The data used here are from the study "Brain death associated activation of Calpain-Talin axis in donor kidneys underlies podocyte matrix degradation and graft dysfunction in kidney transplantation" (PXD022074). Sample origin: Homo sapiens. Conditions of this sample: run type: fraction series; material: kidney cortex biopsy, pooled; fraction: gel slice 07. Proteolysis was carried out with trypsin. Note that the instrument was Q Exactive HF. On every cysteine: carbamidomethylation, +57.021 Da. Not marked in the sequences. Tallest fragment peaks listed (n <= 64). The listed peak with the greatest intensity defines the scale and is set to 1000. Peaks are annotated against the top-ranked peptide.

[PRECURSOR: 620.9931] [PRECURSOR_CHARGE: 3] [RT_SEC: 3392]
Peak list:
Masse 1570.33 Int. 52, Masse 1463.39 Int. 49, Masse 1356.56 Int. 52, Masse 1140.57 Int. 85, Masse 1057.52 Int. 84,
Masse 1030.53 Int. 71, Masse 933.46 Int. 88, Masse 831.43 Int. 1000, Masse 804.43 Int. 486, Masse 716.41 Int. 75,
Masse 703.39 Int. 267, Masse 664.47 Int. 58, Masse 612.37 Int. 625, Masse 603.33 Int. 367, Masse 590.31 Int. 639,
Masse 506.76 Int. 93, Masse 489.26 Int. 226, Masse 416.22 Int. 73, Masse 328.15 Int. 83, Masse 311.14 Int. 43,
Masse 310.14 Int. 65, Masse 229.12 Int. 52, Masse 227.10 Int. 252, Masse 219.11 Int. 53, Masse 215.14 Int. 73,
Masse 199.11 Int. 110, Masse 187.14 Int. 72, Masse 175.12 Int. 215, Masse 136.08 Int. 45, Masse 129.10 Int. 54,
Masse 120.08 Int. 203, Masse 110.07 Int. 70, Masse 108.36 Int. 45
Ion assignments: 175.12 -> y1 +R, 489.26 -> y3 +WQ, 590.31 -> y4 +T, 703.39 -> y5 +I, 804.43 -> y6 +T, 1030.53 -> y8 +PE, 219.11 -> b2 +FA, 603.33 -> b5 +RLD, 716.41 -> b6 +I, 831.43 -> b7 +D, 416.22 -> b7^2+, 1057.52 -> b9 +PE, 506.76 -> y8-18^2+, 1140.57 -> b10-18, 187.14 -> int TI-28, 199.11 -> int PE-28, 215.14 -> int TI, 227.10 -> int PE, 229.12 -> int LD, 310.14 -> int PET-18, 328.15 -> int PET, 120.08 -> imm F
Best match: FARLDIDPETITWQR, probability 99%
PTMs: none
Monoisotopic mass: 1859.9530 Da
Error: +2.4 ppm
Intensity explained: 80%
Cleavages seen: 9 of 14
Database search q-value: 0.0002
From protein: C-1-tetrahydrofolate synthase, cytoplasmic (MTHFD1, P11586)
Residues: 518-532
Observed mass: 1859.957 Da